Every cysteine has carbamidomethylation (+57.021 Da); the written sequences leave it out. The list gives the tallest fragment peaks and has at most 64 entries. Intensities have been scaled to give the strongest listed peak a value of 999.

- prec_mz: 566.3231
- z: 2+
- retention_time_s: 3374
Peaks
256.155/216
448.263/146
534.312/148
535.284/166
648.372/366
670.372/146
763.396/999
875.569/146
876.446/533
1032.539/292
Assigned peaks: y4 = 448.263; y5 = 535.284; y6 = 648.372; y7 = 763.396
What it could be:
  VGVIDLSPFGK - 0.90
Mods: none
Calculated monoisotopic mass: 1130.6336 Da
Precursor mass error: -1.7 ppm
Matched intensity: 53%
Cleavages seen: 4 of 10
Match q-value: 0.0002
Protein match: Dimethylglycine dehydrogenase, mitochondrial (Dmgdh, Q9DBT9)
Protein positions: 522-532
Species: Mus musculus
Neutral mass: 1130.632 Da
Order not fixed by the main ion series: V1-I4, P8-K11

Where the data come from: In terms of species, the sample is from Mus musculus. For digestion, trypsin was used. Note that the instrument was TripleTOF 5600.